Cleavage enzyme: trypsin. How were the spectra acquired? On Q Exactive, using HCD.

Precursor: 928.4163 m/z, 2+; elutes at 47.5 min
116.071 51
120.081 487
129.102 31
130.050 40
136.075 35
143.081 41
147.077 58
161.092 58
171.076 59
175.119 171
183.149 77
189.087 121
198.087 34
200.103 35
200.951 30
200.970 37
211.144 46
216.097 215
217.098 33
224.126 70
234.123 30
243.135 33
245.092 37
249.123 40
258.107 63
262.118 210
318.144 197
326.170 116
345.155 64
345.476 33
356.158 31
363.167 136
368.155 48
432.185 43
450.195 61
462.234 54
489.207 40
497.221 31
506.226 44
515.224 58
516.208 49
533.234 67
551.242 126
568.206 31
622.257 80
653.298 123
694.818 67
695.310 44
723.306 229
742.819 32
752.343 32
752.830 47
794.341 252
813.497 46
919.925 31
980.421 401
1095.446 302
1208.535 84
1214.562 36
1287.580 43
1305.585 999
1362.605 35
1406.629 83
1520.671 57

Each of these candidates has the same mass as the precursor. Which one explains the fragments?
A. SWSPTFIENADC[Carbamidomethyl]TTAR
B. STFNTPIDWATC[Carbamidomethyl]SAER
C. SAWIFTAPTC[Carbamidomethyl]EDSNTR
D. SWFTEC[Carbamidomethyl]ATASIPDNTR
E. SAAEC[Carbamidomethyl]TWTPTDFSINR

Chosen: B (STFNTPIDWATC[Carbamidomethyl]SAER).

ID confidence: confident, 99%
Matched peaks: 175.119 -> y(1) +R, 462.234 -> y(4) +SAE, 622.257 -> y(5) +C[Carbamidomethyl], 723.306 -> y(6) +T, 794.341 -> y(7) +A, 980.421 -> y(8) +W, 1095.446 -> y(9) +D, 1208.535 -> y(10) +I, 1305.585 -> y(11) +P, 653.298 -> y(11)++, 1406.629 -> y(12) +T, 1520.671 -> y(13) +N, 189.087 -> b(2) +ST, 450.195 -> b(4) +FN, 551.242 -> b(5) +T, 1287.580 -> y(11)-H2O, 694.818 -> y(12)-H2O++, 695.310 -> y(12)-NH3++, 171.076 -> b(2)-H2O, 318.144 -> b(3)-H2O, 432.185 -> b(4)-H2O, 533.234 -> b(5)-H2O, 161.092 -> a(2), 183.149 -> internal PI-CO, 198.087 -> internal NT-H2O, 211.144 -> internal PI, 216.097 -> internal NT, 234.123 -> internal FN-CO, 249.123 -> internal TF, 262.118 -> internal FN, 326.170 -> internal PID, 345.155 -> internal TFN-H2O, 363.167 -> internal TFN, 120.081 -> F immonium, 217.098 -> internal NT 13C